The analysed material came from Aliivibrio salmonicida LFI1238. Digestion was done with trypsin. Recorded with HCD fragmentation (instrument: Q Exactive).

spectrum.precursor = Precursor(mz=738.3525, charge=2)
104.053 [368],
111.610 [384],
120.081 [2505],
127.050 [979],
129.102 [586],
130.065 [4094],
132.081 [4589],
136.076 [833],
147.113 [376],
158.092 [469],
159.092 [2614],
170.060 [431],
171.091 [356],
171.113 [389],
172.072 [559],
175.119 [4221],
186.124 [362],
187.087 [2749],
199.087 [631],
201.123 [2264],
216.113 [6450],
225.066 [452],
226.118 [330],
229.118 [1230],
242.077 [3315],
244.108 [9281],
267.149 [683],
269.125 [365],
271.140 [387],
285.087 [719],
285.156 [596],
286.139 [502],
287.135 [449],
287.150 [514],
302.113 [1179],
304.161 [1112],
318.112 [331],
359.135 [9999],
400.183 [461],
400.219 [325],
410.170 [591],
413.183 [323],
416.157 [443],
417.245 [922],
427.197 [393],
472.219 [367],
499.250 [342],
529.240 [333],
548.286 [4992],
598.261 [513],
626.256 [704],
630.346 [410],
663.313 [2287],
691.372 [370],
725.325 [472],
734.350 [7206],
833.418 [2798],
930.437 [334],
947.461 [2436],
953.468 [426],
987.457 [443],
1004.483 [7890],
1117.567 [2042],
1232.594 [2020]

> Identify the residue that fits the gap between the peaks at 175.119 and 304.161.
Delta = 129.042; match: glutamate (E) (residue mass 129.043).

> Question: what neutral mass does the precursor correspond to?
1474.690 Da, calculated as (m/z − 1.00728) × 2.

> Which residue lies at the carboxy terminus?
Arginine, R.

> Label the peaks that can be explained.
| m/z | ion |
|---|---|
| 175.119 | y1 +R |
| 304.161 | y2 +E |
| 417.245 | y3 +L |
| 548.286 | y4 +M |
| 663.313 | y5 +D |
| 734.350 | y6 +A |
| 833.418 | y7 +V |
| 947.461 | y8 +N |
| 1004.483 | y9 +G |
| 1117.567 | y10 +L |
| 1232.594 | y11 +D |
| 244.108 | b2 +GW |
| 359.135 | b3 +D |
| 472.219 | b4 +L |
| 529.240 | b5 +G |
| 158.092 | y1-NH3 |
| 287.135 | y2-NH3 |
| 400.219 | y3-NH3 |
| 930.437 | y8-NH3 |
| 987.457 | y9-NH3 |
| 626.256 | b6-NH3 |
| 725.325 | b7-NH3 |
| 216.113 | a2 |
| 171.113 | internal LG |
| 172.072 | internal GN |
| 201.123 | internal DL-CO |
| 229.118 | internal DL |
| 271.140 | internal GNV |
| 285.156 | internal LGN |
| 286.139 | internal DLG |
| 302.113 | internal WD |
| 318.112 | internal ADM |
| 400.183 | internal DLGN |
| 104.053 | imm(M) |
| 159.092 | imm(W) |

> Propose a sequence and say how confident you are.
- GWDLGNVADMLER: 99%

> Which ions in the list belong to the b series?
b2, b3, b4 and b5.

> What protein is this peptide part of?
DNA gyrase subunit A (gyrA, B6EN41), residues 419 to 431.

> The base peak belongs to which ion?
The annotation at m/z 359.135 is b3, which stands for the first 3 residues (GWD), charge 1+.

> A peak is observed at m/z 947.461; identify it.
m/z 947.461 = y8; the last 8 residues (NVADMLER), charge 1+.